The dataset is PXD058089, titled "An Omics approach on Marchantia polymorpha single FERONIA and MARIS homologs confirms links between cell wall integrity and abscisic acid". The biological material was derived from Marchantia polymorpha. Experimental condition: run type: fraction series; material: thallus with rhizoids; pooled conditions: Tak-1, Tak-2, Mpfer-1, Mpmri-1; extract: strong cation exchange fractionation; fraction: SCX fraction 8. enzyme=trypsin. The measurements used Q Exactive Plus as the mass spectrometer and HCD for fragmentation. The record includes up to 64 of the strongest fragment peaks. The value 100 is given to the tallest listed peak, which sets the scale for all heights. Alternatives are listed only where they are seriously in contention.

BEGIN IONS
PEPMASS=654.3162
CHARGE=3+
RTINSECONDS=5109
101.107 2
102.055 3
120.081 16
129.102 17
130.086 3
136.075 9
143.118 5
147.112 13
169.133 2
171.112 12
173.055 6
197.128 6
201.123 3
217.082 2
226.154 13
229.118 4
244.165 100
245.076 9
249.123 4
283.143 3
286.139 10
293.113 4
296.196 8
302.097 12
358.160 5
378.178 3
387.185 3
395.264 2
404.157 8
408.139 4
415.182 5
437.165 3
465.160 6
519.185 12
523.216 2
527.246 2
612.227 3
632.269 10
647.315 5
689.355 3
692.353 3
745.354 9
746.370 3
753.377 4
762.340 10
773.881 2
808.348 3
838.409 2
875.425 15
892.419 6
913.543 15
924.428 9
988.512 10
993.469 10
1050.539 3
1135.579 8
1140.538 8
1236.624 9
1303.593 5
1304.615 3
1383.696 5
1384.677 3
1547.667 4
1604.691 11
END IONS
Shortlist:
1. IGDEYFTFIIDC[+57.0215]KDPK	very high
Mods: carbamidomethylation on C12; Molecular formula: C90H133N19O28S; Theoretical neutral mass: 1959.9288 Da; Backbone bonds with an ion: 13 of 15; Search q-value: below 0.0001; Residues the ladder does not order: C12-D14
Fragment assignments: imm. K at 101.107, imm. E at 102.055, imm. F at 120.081, y1-H2O at 129.102, y1-NH3 at 130.086, imm. Y at 136.075, a2 at 143.118, y1 at 147.112, b2 at 171.112, int(GD) at 173.055, int(ID-CO) at 201.123, int(DE-CO) at 217.082, y2-H2O at 226.154, int(ID) at 229.118, y2 at 244.165, int(DE) at 245.076, int(FT) at 249.123, b3 at 286.139, int(EY) at 293.113, int(GDE) at 302.097, a4 at 387.185, int(DC[+57.0215]K) at 404.157, int(DEY) at 408.139, b4 at 415.182, int(GDEY) at 465.160, int(DC[+57.0215]KD) at 519.185, y5 at 647.315, y11 2+ at 692.353, y6 at 762.340, y12 2+ at 773.881, b7-H2O at 808.348, y13 2+ at 838.409, y7 at 875.425, y15 2+ at 924.428, y8 at 988.512, y9 at 1135.579, y10 at 1236.624, y11 at 1383.696